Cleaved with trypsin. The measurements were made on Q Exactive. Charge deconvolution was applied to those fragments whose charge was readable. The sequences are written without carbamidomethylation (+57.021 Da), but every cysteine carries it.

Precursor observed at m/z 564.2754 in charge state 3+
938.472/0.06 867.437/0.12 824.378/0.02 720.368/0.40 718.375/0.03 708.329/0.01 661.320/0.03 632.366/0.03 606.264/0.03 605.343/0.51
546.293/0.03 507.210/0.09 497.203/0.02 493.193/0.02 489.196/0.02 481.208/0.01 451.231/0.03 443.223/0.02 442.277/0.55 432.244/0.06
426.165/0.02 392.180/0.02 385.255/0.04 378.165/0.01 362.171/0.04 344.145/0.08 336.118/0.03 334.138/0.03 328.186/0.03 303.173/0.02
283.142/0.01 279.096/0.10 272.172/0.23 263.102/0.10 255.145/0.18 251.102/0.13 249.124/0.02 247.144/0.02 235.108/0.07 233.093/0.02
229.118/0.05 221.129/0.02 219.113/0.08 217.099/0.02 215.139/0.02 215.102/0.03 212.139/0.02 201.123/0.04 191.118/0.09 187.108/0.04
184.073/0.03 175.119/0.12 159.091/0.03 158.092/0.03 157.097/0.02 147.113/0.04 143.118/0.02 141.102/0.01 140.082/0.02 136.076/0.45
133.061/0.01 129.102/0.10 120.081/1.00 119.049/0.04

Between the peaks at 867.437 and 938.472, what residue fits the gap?
Delta = 71.035; match: alanine (A) (residue mass 71.037).

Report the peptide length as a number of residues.
Peptide length = 14 residues.

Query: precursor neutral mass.
The expression (m/z − 1.00728) × 3 evaluates to 1689.804 Da.

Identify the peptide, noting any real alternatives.
1. YDLDVFAFDYGIPR (99%)

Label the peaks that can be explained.
120.081 is immonium F; 136.076 is immonium Y; 158.092 is y1-NH3; 175.119 is y1; 187.108 is internal DV-CO; 191.118 is internal FA-CO; 201.123 is internal DL-CO; 215.102 is internal DV; 219.113 is internal FA; 229.118 is internal DL; 235.108 is internal FD-CO; 247.144 is internal VF; 251.102 is a2; 255.145 is y2-NH3; 263.102 is internal FD; 272.172 is y2; 279.096 is b2; 303.173 is y5(2+); 328.186 is internal LDV; 334.138 is internal AFD; 336.118 is internal DYG; 344.145 is internal DLD; 362.171 is internal DVF; 385.255 is y3; 392.180 is b3; 426.165 is internal FDY; 442.277 is y4; 481.208 is internal FAFD; 489.196 is b4-H2O; 497.203 is internal AFDY; 507.210 is b4; 605.343 is y5; 720.368 is y6; 824.378 is b7; 867.437 is y7; 938.472 is y8

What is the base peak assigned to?
The ion at m/z 120.081 is immonium F, corresponding to the immonium ion of phenylalanine.

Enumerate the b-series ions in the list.
b2, b3, b4 and b7.